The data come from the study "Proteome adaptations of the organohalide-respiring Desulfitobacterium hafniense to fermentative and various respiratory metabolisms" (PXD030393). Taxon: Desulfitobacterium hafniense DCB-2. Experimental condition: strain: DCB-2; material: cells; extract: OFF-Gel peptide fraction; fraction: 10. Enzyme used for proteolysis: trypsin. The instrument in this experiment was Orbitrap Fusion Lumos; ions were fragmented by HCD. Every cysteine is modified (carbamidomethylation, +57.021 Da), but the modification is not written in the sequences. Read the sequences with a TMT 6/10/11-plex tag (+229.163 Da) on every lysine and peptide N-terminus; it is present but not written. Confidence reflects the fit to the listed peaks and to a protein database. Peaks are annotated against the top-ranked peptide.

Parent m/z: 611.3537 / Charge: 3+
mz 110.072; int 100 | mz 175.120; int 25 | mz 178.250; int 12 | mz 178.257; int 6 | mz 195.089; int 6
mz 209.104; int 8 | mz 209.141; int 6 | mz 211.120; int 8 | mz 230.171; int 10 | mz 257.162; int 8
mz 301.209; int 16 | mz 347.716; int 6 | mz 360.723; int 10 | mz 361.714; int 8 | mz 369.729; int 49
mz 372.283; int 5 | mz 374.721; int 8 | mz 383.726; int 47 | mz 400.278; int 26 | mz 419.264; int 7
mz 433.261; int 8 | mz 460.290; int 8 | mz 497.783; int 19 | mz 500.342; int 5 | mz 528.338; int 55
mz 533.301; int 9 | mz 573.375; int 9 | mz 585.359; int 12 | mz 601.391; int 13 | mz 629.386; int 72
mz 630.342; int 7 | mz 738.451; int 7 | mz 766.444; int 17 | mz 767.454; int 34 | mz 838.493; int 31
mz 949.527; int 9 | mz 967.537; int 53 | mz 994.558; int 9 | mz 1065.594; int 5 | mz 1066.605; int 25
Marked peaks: {"175.12": "y1", "460.29": "y4", "573.38": "y5", "767.45": "y7", "838.49": "y8", "967.54": "y9", "1066.61": "y10", "301.21": "b1", "400.28": "b2", "528.34": "b3", "629.39": "b4", "766.44": "b5", "383.73": "b5++", "433.26": "b6++", "994.56": "b7", "497.78": "b7++", "1065.59": "b8", "533.30": "b8++", "630.34": "b10++", "257.16": "y2-NH3", "949.53": "y9-H2O", "374.72": "b5-H2O++", "372.28": "a2", "500.34": "a3", "601.39": "a4", "738.45": "a5", "195.09": "HG internal", "209.10": "AH internal", "110.07": "immonium H", "230.17": "whole tag"}
Best candidate: AVQTHVEAHGLSVVR (0.99)
PTMs: only the fixed ones
Elemental formula: C77[13C]4H135N24[15N]O23
Calculated monoisotopic mass: 1831.0267 Da
Matched intensity: 84%
Cleavages seen: 11 of 14
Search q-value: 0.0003
Protein's organism: Desulfitobacterium hafniense
Precursor neutral mass: 1831.039 Da
Peptide ends: one end was not made by the enzyme
Residues whose order the peaks leave open: H9-G10, S12-V14